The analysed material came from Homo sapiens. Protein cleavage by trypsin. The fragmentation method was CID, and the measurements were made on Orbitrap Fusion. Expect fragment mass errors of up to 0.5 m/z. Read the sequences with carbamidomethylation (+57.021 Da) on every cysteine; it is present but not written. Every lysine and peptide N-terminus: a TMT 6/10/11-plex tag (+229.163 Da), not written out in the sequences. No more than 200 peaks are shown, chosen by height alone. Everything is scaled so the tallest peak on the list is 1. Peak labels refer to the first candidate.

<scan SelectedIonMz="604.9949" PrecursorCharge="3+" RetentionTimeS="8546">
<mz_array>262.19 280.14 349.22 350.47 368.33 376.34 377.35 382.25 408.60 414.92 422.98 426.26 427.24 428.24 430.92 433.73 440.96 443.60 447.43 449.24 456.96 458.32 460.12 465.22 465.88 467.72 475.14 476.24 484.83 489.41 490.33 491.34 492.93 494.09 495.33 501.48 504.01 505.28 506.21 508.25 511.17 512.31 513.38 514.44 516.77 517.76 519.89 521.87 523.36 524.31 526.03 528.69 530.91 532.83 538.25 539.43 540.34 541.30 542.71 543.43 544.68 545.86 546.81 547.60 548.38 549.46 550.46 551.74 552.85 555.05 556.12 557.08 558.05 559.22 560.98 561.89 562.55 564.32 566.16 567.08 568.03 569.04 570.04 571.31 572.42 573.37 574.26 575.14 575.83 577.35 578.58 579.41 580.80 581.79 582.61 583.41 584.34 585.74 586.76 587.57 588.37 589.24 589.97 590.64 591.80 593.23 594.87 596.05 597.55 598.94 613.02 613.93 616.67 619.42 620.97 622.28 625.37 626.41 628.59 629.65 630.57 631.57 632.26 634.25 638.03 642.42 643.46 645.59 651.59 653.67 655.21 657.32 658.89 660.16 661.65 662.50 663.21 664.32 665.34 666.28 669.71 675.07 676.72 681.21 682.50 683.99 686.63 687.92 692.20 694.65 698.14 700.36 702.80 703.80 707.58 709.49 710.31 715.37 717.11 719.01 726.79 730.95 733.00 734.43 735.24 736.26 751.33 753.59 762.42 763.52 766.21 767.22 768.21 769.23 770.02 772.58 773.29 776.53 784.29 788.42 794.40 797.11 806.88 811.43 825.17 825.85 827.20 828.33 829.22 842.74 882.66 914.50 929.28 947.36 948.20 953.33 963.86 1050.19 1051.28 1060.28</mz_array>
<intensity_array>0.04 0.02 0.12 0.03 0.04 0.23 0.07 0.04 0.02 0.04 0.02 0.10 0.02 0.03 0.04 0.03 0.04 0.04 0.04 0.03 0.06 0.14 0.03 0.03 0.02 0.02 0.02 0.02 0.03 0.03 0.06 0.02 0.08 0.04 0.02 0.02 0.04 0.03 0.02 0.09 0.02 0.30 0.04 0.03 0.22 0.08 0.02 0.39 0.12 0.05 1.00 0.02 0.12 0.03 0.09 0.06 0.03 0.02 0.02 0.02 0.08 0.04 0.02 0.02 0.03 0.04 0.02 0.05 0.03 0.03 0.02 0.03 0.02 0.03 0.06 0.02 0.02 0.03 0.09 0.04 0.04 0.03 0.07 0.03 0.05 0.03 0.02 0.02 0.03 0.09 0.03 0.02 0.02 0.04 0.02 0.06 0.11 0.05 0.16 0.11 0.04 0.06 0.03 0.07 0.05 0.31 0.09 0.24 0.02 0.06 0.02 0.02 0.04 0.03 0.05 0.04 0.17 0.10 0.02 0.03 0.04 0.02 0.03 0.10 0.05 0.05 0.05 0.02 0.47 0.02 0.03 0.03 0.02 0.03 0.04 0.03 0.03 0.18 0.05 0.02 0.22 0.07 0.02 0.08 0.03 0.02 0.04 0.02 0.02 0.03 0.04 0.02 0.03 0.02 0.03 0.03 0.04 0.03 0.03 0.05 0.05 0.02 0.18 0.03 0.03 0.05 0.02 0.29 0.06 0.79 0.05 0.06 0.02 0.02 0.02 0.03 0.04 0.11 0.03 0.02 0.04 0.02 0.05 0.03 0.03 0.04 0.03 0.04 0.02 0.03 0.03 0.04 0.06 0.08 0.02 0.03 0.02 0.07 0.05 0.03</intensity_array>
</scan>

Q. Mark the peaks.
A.
- 262.19: y2 +SR
- 349.22: y3 +S
- 512.31: y4 +Y
- 625.37: y5 +I
- 526.03: y9^2
- 664.32: b4
- 763.52: b5 +V
- 530.91: b8^2 +PSI
- 594.87: b9^2 +Q
- 651.59: b10^2 +I
- 733.00: b11^2 +Y
- 776.53: b12^2 +S
- 521.87: b8-18^2
- 513.38: y4+i
- 665.34: b4+i

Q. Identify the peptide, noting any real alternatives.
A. AFTDVPSIQIYSSR [near certain, 99%]